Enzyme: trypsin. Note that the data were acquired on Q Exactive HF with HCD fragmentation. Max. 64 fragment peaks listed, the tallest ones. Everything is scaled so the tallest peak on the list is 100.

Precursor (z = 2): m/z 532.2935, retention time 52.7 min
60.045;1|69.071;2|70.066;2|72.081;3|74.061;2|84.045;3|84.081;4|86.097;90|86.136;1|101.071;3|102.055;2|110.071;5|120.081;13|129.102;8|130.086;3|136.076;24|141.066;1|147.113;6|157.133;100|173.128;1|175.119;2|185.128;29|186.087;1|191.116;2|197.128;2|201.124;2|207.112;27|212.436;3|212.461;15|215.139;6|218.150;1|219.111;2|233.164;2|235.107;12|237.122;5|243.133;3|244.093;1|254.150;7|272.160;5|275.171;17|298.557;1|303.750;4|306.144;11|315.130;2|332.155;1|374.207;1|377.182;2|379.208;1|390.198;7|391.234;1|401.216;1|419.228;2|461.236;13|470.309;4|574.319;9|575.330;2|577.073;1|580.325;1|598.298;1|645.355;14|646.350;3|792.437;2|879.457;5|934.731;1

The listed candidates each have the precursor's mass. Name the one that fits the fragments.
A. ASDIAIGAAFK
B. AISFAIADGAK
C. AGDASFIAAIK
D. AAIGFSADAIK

Candidate B: AISFAIADGAK.

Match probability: 0.99
Marked peaks: imm. S at 60.05 | imm. K-NH3 at 84.08 | imm. L/I at 86.10 | imm. F at 120.08 | y1-H2O at 129.10 | y1-NH3 at 130.09 | y1 at 147.11 | a2 at 157.13 | b2 at 185.13 | int. FA-CO at 191.12 | y2-NH3 at 201.12 | int. SF-CO at 207.11 | y2 at 218.15 | int. FA at 219.11 | int. SF at 235.11 | int. ADG at 244.09 | b3-H2O at 254.15 | b3 at 272.16 | y3 at 275.17 | int. SFA at 306.14 | int. ADGA at 315.13 | y4 at 390.20 | a4 at 391.23 | b4-H2O at 401.22 | b4 at 419.23 | y5 at 461.24 | y6 at 574.32 | y7 at 645.36 | y9 at 879.46